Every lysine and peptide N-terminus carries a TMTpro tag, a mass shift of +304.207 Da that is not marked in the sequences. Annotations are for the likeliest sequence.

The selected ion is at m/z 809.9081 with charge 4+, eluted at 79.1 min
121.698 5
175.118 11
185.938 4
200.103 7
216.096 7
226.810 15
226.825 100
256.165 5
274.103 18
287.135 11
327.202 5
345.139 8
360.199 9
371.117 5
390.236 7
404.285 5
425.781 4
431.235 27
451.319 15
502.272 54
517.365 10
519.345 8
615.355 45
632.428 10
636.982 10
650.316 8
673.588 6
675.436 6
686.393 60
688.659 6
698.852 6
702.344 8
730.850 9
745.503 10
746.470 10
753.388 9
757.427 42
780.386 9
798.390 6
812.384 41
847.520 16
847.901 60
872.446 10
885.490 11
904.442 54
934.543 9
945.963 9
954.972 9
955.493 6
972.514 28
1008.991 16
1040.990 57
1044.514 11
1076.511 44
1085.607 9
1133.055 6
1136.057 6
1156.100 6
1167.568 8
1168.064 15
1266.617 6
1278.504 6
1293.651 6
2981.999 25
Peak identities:
- 686.393: y(7)+
- 847.901: b(12)++
- 1040.990: b(16)++
- 904.442: b(13)++
- 502.272: y(5)+
- 615.355: y(6)+
- 1076.511: b(17)++
- 757.427: y(8)+
- 812.384: b(11)++
- 972.514: y(10)+
- 431.235: y(4)+
- 274.103: int(TGD)
- 1168.064: b(19)-NH3++
- 885.490: y(9)+
- 287.135: int(SQA)
- 175.118: y(1)+
- 632.428: b(3)+
- 730.850: b(10)++
- 945.963: b(14)-H2O++
- 360.199: y(3)+
- 954.972: b(14)++
- 1085.607: y(11)+
- 345.139: int(TGDA)
- 702.344: b(9)++
- 519.345: b(2)+
- 1167.568: b(19)-H2O++
- 200.103: int(QA)
- 216.096: int(SQ)
- 955.493: y(10)-NH3+
- 1133.055: b(18)++
- 1266.617: b(8)+
- 256.165: int(AAI)
- 327.202: int(AAIA)
Matches:
* TLLM(ox)DEQDHGYALTGDALSQAAIAAANR (99%)
Elemental formula: C131[13C]7H223N37[15N]2O48S
Precursor mass error: -2.2 ppm
Intensity explained: 66%
Bond coverage: 20 of 27
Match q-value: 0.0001
Neutral mass: 3235.603 Da
Residues whose order the peaks leave open: T1-L2, M4-D8, G15-D16, A26-N27

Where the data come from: The peptides come from proteins digested with trypsin. Instrument | Orbitrap Fusion Lumos.